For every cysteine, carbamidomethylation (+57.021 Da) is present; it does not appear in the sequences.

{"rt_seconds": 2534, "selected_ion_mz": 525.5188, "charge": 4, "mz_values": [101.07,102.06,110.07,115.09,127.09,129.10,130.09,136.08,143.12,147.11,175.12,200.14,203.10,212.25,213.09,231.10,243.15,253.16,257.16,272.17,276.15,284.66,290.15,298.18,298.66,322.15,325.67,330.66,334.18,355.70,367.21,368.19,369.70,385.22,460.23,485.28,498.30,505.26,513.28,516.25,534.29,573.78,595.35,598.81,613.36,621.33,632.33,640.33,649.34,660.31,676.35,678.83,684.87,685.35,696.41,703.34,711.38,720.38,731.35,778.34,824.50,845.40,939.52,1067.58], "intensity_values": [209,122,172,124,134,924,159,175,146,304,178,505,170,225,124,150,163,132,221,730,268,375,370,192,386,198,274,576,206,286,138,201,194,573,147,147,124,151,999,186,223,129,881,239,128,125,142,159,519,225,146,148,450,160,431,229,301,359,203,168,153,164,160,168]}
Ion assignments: no assignments
Leading candidate: unassigned
Neutral mass: 2098.046 Da

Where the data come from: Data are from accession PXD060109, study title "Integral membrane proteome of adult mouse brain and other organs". The analysed material came from Mus musculus. The sample: genotype: wild type; material: skeletal muscle; extract: integral membrane fraction (carbonate-extracted); time: adult. The peptides come from proteins digested with trypsin.